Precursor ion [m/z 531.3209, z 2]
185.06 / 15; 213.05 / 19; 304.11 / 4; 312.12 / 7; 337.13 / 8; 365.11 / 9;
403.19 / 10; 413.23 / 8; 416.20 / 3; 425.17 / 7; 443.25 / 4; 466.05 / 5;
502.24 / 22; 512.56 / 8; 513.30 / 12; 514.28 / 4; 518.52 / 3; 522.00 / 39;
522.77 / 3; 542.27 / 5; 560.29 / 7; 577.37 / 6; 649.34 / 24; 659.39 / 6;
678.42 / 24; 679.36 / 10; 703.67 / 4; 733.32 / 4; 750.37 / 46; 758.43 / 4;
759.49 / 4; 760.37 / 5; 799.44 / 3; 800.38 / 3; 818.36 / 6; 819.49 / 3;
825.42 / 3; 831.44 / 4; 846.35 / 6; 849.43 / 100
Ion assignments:
- 304.11: y2
- 403.19: y3
- 502.24: y4
- 649.34: y5
- 849.43: y7
- 425.17: y7^2
- 213.05: b2
- 413.23: b4
- 560.29: b5
- 659.39: b6
- 758.43: b7
- 831.44: y7-H2O
- 542.27: b5-H2O
- 185.06: a2
- 522.00: parent-H2O^2
Likeliest peptide: VIISFVVER
Conf.: 0.99
Modified residues: none; Formula: C50H84N12O13; Precursor error: -0.8 ppm; Bond coverage: 5 of 8; Observed mass: 1060.627 Da

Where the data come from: The protein sample was treated with trypsin for digestion. Peptides were fragmented with CID and the spectra were recorded on LTQ Orbitrap Velos. Fragment tolerance: 0.5 m/z.